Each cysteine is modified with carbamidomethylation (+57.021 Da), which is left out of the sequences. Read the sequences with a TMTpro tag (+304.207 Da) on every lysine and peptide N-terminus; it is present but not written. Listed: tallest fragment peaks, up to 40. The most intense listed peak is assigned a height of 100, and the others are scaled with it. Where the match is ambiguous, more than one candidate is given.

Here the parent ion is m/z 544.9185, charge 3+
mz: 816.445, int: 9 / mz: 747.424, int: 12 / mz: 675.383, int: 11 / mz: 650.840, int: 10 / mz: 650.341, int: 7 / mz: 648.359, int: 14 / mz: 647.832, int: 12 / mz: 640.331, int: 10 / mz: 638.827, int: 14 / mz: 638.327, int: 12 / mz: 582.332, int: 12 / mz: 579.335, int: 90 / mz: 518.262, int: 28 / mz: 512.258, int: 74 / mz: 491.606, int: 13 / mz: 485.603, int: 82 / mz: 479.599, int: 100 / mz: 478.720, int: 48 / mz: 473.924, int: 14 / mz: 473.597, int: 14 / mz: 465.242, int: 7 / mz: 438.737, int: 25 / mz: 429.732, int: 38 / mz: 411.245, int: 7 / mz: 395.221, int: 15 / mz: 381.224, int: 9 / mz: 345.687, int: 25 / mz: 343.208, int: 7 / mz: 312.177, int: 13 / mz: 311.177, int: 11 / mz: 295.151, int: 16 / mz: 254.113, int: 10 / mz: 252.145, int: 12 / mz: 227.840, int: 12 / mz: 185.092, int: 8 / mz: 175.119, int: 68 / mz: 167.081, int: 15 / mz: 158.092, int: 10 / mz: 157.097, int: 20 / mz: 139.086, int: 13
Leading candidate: CRS[Phospho]VS[Phospho]PAVHR [0.99]
Formula: C55[13C]7H108N20[15N]2O23P2S | Precursor error: +0.5 ppm | Intensity explained: 44% | Bonds covered: 6 of 9 | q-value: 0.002 | From protein: DNA-binding protein RFX7 (RFX7, Q2KHR2) | Organism: Homo sapiens | Neutral mass: 1631.734 Da | Residues whose order the peaks leave open: S3-S5, P6-A7
What each peak is: 158.092 y1-NH3; 175.119 y1; 295.151 y2-NH3; 311.177 b2++; 312.177 y2; 345.687 b3-H3PO4++; 395.221 b4-H3PO4++; 411.245 y3; 465.242 b1; 478.720 b5-H3PO4++; 512.258 prec-H3PO4+++; 579.335 y5; 648.359 y6-H3PO4; 747.424 y7-H3PO4

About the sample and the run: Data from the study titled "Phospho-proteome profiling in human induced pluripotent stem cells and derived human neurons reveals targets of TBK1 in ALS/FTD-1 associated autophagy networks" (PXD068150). The origin of the sample is Homo sapiens. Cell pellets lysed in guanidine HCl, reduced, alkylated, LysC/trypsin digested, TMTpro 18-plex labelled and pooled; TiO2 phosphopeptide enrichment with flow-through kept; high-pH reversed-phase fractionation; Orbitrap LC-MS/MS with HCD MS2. Sample details: method: TMTpro 18-plex, Orbitrap HCD MS2. Protease for the digest: trypsin. Method used for fragmentation: HCD.